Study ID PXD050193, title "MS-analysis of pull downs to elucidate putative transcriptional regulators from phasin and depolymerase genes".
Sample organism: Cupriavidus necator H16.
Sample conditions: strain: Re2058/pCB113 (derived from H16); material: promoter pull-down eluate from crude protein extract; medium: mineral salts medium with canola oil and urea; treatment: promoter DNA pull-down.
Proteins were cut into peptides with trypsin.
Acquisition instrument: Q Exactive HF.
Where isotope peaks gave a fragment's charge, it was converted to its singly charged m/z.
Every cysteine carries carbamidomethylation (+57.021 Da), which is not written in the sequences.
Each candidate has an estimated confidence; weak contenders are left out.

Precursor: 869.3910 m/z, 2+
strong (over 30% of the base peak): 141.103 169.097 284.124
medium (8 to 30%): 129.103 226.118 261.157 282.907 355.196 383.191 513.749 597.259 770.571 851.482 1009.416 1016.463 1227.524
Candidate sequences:
- GAPADVFASADQEAM(+15.99)NK, 90%
Modified residues: oxidation on M15
Precursor error: -0.1 ppm
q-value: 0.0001
Measured neutral mass: 1736.767 Da
Stretches of unproven order: G1-P3, A4-V6, F7-A8, S9-M15, N16-K17
Assignments:
- 1227.52: y(11)
- 261.16: y(2)
- 129.10: y(1)-H2O
- 1009.42: y(9)
- 226.12: b(3)
- 1016.46: y(10)-CH4SO